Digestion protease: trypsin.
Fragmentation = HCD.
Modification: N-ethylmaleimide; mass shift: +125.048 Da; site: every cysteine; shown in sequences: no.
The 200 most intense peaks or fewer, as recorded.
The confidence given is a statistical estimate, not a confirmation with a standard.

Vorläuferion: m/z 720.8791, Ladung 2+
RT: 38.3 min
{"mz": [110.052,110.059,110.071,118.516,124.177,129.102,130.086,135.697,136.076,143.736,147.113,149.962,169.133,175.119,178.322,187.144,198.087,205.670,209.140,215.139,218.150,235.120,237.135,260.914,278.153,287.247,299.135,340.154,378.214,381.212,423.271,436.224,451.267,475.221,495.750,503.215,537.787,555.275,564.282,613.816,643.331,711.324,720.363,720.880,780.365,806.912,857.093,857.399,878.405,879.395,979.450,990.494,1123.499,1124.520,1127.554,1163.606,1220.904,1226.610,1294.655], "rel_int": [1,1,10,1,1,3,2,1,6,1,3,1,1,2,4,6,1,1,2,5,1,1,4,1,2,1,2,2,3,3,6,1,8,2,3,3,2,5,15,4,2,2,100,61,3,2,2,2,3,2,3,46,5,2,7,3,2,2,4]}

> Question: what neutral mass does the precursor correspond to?
1439.744 Da = 2 × (m/z − 1.00728).

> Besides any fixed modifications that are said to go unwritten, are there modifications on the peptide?
No modifications to list.

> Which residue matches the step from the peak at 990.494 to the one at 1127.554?
For a gap of 137.060, the match is histidine (H), with residue mass 137.059.

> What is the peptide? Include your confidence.
TIVHPLNTESAMK
Assignment confidence: almost certain, 99%
Also possible: none in contention

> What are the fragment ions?
- y1 +K, 147.113
- y2 +M, 278.153
- y4 +SA, 436.224
- y7 +NTE, 780.365
- y9 +PL, 990.494
- y9^2, 495.750
- y10 +H, 1127.554
- y10^2, 564.282
- y11 +V, 1226.610
- y11^2, 613.816
- b2 +TI, 215.139
- b4 +VH, 451.267
- b11, 1163.606
- b12 +M, 1294.655
- y1-18, 129.102
- y1-17, 130.086
- y10-18^2, 555.275
- b10-18^2, 537.787
- a2, 187.144
- a4, 423.271
- parent^2, 720.880
- VH-28 internal, 209.140
- HP internal, 235.120
- VH internal, 237.135
- imm H, 110.071